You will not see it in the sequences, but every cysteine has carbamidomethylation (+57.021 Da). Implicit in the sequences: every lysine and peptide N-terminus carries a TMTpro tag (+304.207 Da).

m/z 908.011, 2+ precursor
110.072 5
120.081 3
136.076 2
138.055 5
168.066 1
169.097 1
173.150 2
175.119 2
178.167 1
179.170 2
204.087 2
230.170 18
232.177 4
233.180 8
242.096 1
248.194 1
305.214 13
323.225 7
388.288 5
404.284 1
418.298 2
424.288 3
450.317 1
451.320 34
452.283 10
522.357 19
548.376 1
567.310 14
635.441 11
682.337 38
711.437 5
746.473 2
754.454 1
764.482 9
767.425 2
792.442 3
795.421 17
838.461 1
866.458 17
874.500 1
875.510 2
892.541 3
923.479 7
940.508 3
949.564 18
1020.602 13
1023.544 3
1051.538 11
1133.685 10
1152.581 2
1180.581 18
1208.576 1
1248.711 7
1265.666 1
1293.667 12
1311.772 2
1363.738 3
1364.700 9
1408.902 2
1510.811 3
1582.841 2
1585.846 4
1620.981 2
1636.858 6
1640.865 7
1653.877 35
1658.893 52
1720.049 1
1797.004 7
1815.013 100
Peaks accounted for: {"y1": 451.320, "y2": 522.357, "y3": 635.441, "y4": 764.482, "y5": 892.541, "y6": 949.564, "y7": 1020.602, "y8": 1133.685, "y9": 1248.711, "y10": 1363.738, "b1": 452.283, "b2": 567.310, "b3": 682.337, "b4": 795.421, "b5": 866.458, "b6": 923.479, "b7": 1051.538, "b8": 1180.581, "b9": 1293.667, "b10": 1364.700, "y4-H2O": 746.473, "y5-NH3": 875.510, "a1": 424.288, "a4": 767.425, "a5": 838.461, "a7": 1023.544, "a8": 1152.581, "a9": 1265.666, "precursor": 1815.013, "Imm-F": 120.081, "whole tag": 305.214}
Candidate: FDDIAGQELAK 0.99
Formula: C69[13C]14H133N15[15N]4O25; Matched intensity: 66%; Bonds covered: 10 of 10; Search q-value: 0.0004; Protein's organism: Python bivittatus

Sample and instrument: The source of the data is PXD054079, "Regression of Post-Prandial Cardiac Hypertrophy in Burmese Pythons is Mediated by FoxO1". Taxonomy: Python bivittatus. Experimental condition: material: heart ventricle tissue; mixed: pooled feeding timepoints (TMT multiplex). For digestion, trypsin was used. Data acquired on Q Exactive HF-X. Charge deconvolution was applied to those fragments whose charge was readable.